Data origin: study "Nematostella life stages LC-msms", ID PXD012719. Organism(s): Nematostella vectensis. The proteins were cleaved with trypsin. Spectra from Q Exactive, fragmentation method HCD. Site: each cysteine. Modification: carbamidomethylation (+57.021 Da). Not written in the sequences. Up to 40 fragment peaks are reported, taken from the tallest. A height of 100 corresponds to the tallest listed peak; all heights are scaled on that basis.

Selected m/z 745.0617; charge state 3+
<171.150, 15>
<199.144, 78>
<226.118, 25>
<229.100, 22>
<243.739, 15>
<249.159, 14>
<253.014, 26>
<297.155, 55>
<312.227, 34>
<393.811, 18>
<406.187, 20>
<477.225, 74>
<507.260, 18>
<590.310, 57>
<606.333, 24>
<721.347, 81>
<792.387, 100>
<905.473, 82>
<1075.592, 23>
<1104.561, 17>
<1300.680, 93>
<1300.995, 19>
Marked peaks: 406.19 -> y3, 477.23 -> y4, 590.31 -> y5, 721.35 -> y6, 792.39 -> y7, 905.47 -> y8, 1300.68 -> y12, 199.14 -> b2, 312.23 -> b3, 606.33 -> b5, 171.15 -> a2, 226.12 -> int(PQ), 229.10 -> int(MP), 297.16 -> int(PQA)
First choice: VVIYMPMVPQAVIAMLACAR
Estimated confidence: near certain, 99%
Formula: C100H169N25O24S4
Precursor mass error: -1.0 ppm
Backbone bonds with an ion: 10 of 19
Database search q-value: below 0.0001
From protein: Acyl-CoA synthetase short-chain family member 3, mitochondrial (NEMVEDRAFT_v1g158601, A7RH51)
Position in protein: 166-185
Species: Nematostella vectensis
Observed mass: 2232.163 Da
Order taken from the database: Y4-M5, P6-V8, P9-V12, C18-R20